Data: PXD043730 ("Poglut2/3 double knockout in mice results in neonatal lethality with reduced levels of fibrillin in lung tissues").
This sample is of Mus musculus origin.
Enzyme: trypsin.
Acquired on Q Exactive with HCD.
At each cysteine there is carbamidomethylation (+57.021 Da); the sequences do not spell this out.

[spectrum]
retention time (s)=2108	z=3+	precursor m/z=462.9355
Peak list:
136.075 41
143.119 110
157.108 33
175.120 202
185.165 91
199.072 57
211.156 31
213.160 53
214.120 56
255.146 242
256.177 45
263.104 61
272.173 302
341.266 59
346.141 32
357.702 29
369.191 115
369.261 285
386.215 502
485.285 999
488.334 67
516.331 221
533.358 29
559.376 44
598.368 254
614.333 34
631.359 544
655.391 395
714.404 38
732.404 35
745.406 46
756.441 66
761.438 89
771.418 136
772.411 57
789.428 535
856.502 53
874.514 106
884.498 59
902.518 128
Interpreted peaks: 485.29 y4 | 631.36 b5 | 789.43 b7 | 386.22 y3 | 655.39 y6 | 272.17 y2 | 369.26 b3 | 598.37 y5 | 255.15 y2-NH3 | 516.33 b4 | 175.12 y1 | 771.42 b7-H2O | 902.52 b8 | 369.19 y3-NH3 | 874.51 a8 | 185.17 int(VL-CO) | 761.44 a7 | 488.33 a4 | 756.44 y7 | 263.10 int(FD) | 884.50 b8-H2O | 341.27 a3 | 214.12 int(VN) | 213.16 int(VL) | 256.18 b2 | 732.40 b6 | 614.33 b5-NH3 | 157.11 y1-H2O | 357.70 b6-H2O++
Best match: RVLFDTGLVNPR - 0.99
PTMs: none
Elemental formula: C62H103N19O17
Theoretical neutral mass: 1385.7779 Da
Error: +4.9 ppm
Backbone bonds with an ion: 10 of 11
Protein match: Nidogen-1 (Nid1, P10493)
Residues: 1054-1065
Organism: Mus musculus
Order taken from the database: R1-V2